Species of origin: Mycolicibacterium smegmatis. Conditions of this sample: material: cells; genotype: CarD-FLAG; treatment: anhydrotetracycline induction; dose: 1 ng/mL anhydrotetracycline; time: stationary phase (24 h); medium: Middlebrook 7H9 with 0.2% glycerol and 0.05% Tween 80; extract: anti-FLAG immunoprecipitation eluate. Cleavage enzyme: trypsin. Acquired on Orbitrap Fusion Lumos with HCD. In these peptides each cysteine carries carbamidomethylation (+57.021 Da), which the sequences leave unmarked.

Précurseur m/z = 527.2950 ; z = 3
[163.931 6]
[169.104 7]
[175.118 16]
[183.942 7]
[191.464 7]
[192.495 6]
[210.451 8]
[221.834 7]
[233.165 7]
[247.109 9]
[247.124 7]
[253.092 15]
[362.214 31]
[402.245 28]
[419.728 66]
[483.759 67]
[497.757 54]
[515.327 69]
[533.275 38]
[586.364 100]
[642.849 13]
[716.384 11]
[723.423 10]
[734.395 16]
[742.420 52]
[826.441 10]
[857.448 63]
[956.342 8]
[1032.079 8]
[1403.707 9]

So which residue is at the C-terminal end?
Arginine [R].

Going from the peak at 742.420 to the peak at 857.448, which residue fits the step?
A difference of 115.028 is observed; it matches aspartate (D), residue mass 115.027.

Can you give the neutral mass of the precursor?
Subtract 1.00728 from the m/z and multiply the result by 3: 1578.863 Da.

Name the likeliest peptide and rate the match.
1. LFRLPDDHALLNR (0.99)

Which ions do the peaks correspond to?
175.118  y1
233.165  a2
253.092  internal-DH
362.214  y6 2+
402.245  y3
419.728  y7 2+
497.757  b8 2+
515.327  y4
533.275  b9 2+
586.364  y5
723.423  y6
742.420  b6
857.448  b7

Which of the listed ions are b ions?
b6, b7, b8 and b9.

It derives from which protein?
Dihydroorotate dehydrogenase (quinone) (pyrD, A0QZY9), residues 105 to 117.